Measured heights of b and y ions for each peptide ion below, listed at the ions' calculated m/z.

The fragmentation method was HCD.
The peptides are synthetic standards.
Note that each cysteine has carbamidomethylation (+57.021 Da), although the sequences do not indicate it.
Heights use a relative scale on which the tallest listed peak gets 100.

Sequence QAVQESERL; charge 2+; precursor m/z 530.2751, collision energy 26
[761.379,100] (y6)
[633.320,86] (y5)
[860.447,68] (y7)
[504.278,65] (y4)
[299.171,35] (b3)
[200.103,32] (b2)
[381.193,26] (y6²⁺)
[464.728,22] (b8²⁺)
[430.727,18] (y7²⁺)
[931.484,14] (y8)
[288.203,11] (y2)
[417.246,11] (y3)
[427.230,3] (b4)
[132.102,2] (y1)
[466.246,2] (y8²⁺)
[556.273,2] (b5)
[772.347,1] (b7)

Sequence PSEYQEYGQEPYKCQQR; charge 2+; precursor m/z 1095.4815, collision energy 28
[979.478,100] (y7)
[1293.600,75] (y10)
[1456.664,44] (y11)
[1108.520,41] (y8)
[1211.485,34] (b10)
[938.918,30] (y14²⁺)
[734.299,29] (b6)
[591.267,28] (y4)
[605.257,27] (b5)
[1585.706,26] (y12)
[719.362,20] (y5)
[1003.439,20] (y15²⁺)
[175.119,19] (y1)
[314.135,19] (b3)
[897.362,18] (b7)
[1046.955,17] (y16²⁺)
[1471.601,13] (b12)
[303.178,12] (y2)

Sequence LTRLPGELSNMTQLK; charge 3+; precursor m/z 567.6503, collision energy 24
[767.441,100] (b7)
[821.419,99] (y7)
[734.387,61] (y6)
[440.766,53] (b8²⁺)
[384.224,48] (b7²⁺)
[489.303,40] (y4)
[620.344,36] (y5)
[880.525,29] (b8)
[484.282,26] (b9²⁺)
[467.755,16] (y8²⁺)
[411.213,14] (y7²⁺)
[794.430,14] (y14²⁺)
[934.503,14] (y8)
[541.304,12] (b10²⁺)
[147.113,11] (y1)
[743.906,10] (y13²⁺)
[967.557,10] (b9)
[260.197,9] (y2)
[606.824,9] (b11²⁺)
[638.398,8] (b6)
[367.697,7] (y6²⁺)
[1081.600,7] (b10)
[388.255,6] (y3)
[609.313,6] (y11²⁺)
[371.240,5] (b3)
[777.919,5] (b14²⁺)
[215.139,4] (b2)
[721.377,4] (b13²⁺)
[291.192,3] (b5²⁺)
[319.703,3] (b6²⁺)
[657.348,3] (b12²⁺)
[310.675,1] (y5²⁺)

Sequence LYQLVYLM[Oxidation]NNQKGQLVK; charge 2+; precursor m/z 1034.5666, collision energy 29
[405.213,100] (b3)
[1451.767,53] (y12)
[518.297,51] (b4)
[617.366,34] (b5)
[544.345,26] (y5)
[1175.620,26] (y10)
[1288.704,26] (y11)
[1028.585,23] (y9)
[1550.836,19] (y13)
[277.155,16] (b2)
[780.429,15] (b6)
[246.181,13] (y2)
[896.493,13] (y15²⁺)
[672.440,11] (y6)
[147.113,10] (y1)
[359.265,10] (y3)
[726.387,10] (y12²⁺)
[832.464,10] (y14²⁺)
[914.542,9] (y8)
[1663.920,9] (y14)
[893.513,7] (b7)
[978.025,7] (y16²⁺)
[775.922,5] (y13²⁺)
[855.438,5] (b14²⁺)
[1822.952,4] (b15)
[487.324,3] (y4)
[1040.548,3] (b8)
[1396.693,3] (b11)

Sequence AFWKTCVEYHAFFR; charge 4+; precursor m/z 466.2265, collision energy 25
[548.598,100] (y12³⁺)
[665.306,47] (y10²⁺)
[597.621,27] (y13³⁺)
[729.353,17] (y11²⁺)
[540.293,14] (y4)
[486.571,13] (y11³⁺)
[219.113,11] (b2)
[420.711,8] (y6²⁺)
[614.782,7] (y9²⁺)
[339.180,6] (y5²⁺)
[469.256,6] (y3)
[677.352,5] (y5)
[534.767,4] (y8²⁺)
[840.415,3] (y6)
[969.458,3] (y7)
[322.187,2] (y2)
[485.233,2] (y7²⁺)
[1068.526,2] (y8)
[175.119,1] (y1)

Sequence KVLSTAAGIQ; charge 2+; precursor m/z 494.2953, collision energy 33
[147.076,100] (y1)
[728.430,19] (b8)
[841.514,15] (b9)
[260.160,9] (y2)
[341.255,3] (b3)
[529.334,3] (b5)
[600.372,3] (b6)
[671.409,3] (b7)
[228.171,2] (b2)
[317.182,2] (y3)
[388.219,2] (y4)
[459.256,2] (y5)
[336.208,1] (b7²⁺)
[760.420,1] (y8)

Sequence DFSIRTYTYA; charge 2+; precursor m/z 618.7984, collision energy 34
[984.479,100] (b8)
[974.494,94] (y8)
[253.118,77] (y2)
[883.431,34] (b7)
[263.103,30] (b2)
[619.320,21] (b5)
[774.378,21] (y6)
[887.462,17] (y7)
[350.135,15] (b3)
[720.367,14] (b6)
[1147.542,8] (b9)
[354.166,4] (y3)
[492.743,3] (b8²⁺)